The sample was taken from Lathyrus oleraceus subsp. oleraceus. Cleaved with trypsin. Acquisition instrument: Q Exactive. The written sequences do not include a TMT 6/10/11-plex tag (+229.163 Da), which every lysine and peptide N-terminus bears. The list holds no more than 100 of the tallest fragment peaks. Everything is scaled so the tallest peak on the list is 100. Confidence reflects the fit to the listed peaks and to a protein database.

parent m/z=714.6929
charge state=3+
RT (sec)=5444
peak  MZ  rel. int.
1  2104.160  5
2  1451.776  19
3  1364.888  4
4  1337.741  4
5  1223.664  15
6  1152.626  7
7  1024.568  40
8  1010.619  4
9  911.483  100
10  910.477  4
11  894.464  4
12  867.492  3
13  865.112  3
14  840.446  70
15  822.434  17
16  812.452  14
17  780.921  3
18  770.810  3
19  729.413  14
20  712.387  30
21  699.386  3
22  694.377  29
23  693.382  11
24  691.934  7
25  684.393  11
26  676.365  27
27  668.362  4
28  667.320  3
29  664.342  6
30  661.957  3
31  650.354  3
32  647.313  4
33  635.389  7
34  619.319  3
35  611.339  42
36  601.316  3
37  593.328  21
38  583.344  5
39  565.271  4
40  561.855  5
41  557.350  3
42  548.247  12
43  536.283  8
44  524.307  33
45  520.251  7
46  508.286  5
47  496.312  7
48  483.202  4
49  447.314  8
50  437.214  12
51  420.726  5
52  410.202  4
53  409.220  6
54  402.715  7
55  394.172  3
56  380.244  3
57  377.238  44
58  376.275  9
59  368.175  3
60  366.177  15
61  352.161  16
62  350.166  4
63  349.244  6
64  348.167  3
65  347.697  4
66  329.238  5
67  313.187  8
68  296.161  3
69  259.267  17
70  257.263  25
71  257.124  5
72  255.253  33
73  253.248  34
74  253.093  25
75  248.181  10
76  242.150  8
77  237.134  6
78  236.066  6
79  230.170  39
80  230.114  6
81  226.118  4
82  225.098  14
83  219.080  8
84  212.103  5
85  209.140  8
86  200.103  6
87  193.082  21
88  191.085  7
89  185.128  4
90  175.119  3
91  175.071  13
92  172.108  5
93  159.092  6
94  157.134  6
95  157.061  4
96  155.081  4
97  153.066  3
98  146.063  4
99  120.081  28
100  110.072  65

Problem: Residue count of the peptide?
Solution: Number of residues: 17.

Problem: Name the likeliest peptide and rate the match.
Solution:
* FFSTQALQAIDHVMMSS: 99%

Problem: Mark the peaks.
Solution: 110.072: imm(H), 120.081: imm(F), 157.134: internal AL-CO, 172.108: internal QA-CO, 175.071: y2-H2O+, 185.128: internal AL, 191.085: internal MS-CO, 193.082: y2+, 200.103: internal QA, 209.140: internal HV-CO, 212.103: internal TQ-H2O, 219.080: internal MS, 225.098: internal DH-CO, 230.114: internal TQ, 230.170: tag ion, 237.134: internal HV, 242.150: internal LQ, 253.093: internal DH, 313.187: internal QAL, 349.244: a1+, 352.161: internal DHV, 366.177: internal IDH, 368.175: internal HVM, 377.238: b1+, 437.214: internal AIDH, 483.202: internal DHVM, 496.312: a2+, 524.307: b2+, 583.344: a3+, 593.328: b3-H2O+, 611.339: b3+, 684.393: a4+, 694.377: b4-H2O+, 712.387: b4+, 812.452: a5+, 822.434: b5-H2O+, 840.446: b5+, 894.464: b6-NH3+, 911.483: b6+, 1024.568: b7+, 1152.626: b8+, 1223.664: b9+, 1451.776: b11+

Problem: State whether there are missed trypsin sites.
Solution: No.

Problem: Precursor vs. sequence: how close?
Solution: Theoretical m/z = 714.6902, thus error = +3.7 ppm.